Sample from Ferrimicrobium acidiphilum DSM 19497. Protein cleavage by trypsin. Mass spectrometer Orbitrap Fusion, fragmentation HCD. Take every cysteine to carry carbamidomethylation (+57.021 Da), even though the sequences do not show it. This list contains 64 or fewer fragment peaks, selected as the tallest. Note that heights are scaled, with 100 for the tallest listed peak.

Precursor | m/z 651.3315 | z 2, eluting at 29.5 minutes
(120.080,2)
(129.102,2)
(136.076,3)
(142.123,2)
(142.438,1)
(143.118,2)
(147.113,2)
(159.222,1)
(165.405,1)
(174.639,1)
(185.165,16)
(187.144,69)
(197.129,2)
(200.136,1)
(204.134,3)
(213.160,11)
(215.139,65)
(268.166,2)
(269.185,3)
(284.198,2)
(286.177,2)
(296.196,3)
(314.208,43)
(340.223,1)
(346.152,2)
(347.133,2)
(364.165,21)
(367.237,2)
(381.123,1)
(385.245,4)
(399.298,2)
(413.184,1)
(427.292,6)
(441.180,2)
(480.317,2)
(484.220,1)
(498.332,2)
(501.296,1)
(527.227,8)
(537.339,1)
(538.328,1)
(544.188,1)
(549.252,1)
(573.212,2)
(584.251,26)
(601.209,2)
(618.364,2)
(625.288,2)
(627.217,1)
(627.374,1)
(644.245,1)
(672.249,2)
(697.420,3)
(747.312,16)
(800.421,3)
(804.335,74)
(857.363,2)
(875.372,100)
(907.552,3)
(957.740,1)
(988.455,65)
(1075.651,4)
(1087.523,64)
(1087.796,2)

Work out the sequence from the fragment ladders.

Given a precursor m/z of 651.3315 and a charge of 2+, the neutral mass equals 1300.648 Da.

y series from the C-terminal end, starting value H2O + H+ (19.018):
y1 147.113: +128.095 = K
y2 204.134: +57.021 = G
y3 364.165: +160.031 = C(+57.02)
y4 527.227: +163.062 = Y
y5 584.251: +57.024 = G
y6 747.312: +163.061 = Y
y7 804.335: +57.023 = G
y8 875.372: +71.037 = A
y9 988.455: +113.083 = L/I
y10 1087.523: +99.068 = V
Remainder from the last y ion to MH+: 214.13 = a gap (could be L/I + T, in either order)

b ions read from the N-terminal end; the starting point is a proton (1.007):
b2 215.139: +214.132 = a gap (could be L/I + T, in either order)
b3 314.208: +99.069 = V
b4 427.292: +113.084 = L/I
b5 498.332: +71.040 = A

The steps fix [gap 214.132]VLAGYGYCGK, where a mass stands for residues that they leave open. Mass does not tell L from I, so L stands for either.

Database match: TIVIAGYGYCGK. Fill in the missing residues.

214.132: TI, 214.132 by calculation
Whole peptide: calculated 1300.649 Da, measured 1300.648.

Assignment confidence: 99%
Fragment ions:
* 129.102 = y1-H2O
* 136.076 = imm Y
* 147.113 = y1
* 185.165 = internal IV-CO
* 187.144 = a2
* 197.129 = b2-H2O
* 204.134 = y2
* 213.160 = internal IV
* 215.139 = b2
* 284.198 = internal VIA
* 296.196 = b3-H2O
* 314.208 = b3
* 346.152 = y3-H2O
* 364.165 = y3
* 381.123 = internal GYC
* 399.298 = a4
* 427.292 = b4
* 441.180 = internal GYGY
* 480.317 = b5-H2O
* 498.332 = b5
* 527.227 = y4
* 537.339 = b6-H2O
* 544.188 = internal YGYC
* 584.251 = y5
* 747.312 = y6
* 804.335 = y7
* 875.372 = y8
* 988.455 = y9
* 1087.523 = y10